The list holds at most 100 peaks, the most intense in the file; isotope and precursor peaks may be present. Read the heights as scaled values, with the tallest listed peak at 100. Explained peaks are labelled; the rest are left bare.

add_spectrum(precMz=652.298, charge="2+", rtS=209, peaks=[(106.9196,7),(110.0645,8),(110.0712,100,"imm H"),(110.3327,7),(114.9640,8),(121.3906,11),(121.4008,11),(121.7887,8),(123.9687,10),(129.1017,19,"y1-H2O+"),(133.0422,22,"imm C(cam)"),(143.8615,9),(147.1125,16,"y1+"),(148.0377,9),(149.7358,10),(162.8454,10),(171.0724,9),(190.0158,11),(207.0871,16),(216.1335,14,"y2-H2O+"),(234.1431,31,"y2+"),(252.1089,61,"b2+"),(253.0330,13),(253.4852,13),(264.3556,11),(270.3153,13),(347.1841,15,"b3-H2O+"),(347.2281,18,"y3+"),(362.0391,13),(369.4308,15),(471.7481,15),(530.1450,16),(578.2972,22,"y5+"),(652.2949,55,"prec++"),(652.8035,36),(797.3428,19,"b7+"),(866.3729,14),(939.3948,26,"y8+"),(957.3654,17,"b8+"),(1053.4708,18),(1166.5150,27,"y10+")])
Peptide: HNLC[Carbamidomethyl]SNAC[Carbamidomethyl]LSK
Match probability: 99%
PTMs: carbamidomethylation on C4 and carbamidomethylation on C8; Chemical formula: C51H86N18O18S2; Theoretical neutral mass: 1302.5809 Da; Cleavages seen: 8 of 10; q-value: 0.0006; Neutral mass: 1302.581 Da

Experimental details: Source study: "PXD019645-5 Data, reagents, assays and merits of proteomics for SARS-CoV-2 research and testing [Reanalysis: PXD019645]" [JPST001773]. The proteins were cleaved with trypsin. The data come from Orbitrap Fusion Lumos.